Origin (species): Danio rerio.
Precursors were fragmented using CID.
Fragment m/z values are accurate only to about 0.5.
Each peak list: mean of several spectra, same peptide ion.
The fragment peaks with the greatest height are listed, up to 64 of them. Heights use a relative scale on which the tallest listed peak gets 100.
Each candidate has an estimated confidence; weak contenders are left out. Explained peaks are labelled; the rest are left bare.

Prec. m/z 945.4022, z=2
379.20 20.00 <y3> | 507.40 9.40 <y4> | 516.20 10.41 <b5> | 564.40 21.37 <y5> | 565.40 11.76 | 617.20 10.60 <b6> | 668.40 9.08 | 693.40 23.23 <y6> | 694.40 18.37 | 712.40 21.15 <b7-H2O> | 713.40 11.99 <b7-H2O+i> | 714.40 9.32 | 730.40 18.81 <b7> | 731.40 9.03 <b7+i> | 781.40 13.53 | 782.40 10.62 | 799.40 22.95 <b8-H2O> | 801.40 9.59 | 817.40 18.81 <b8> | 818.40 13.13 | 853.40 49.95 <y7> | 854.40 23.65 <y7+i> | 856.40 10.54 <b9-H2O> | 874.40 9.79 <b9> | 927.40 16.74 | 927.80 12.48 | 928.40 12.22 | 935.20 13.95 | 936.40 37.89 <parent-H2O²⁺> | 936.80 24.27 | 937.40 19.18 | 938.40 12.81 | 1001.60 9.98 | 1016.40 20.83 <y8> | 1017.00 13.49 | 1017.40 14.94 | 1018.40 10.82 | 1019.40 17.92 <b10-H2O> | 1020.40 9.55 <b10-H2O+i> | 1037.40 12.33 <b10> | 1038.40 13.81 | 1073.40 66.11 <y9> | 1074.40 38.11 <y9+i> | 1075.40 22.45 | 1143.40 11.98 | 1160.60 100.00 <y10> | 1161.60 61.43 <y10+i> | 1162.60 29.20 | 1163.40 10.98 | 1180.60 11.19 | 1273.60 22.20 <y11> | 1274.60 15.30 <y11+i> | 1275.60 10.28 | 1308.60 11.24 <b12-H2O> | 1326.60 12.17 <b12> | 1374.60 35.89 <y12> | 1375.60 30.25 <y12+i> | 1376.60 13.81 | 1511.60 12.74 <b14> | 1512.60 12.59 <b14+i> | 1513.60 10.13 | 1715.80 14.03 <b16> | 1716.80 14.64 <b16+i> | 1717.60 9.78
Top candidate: DGDEVTLSGYC(+57.02)EGQGFR
Confidence: 0.99
Modified residues: carbamidomethylation on C11 | Elemental formula: C78H116N22O31S | Share of listed intensity explained: 68% | Order not shown by the fragments: D1-V5, G15-F16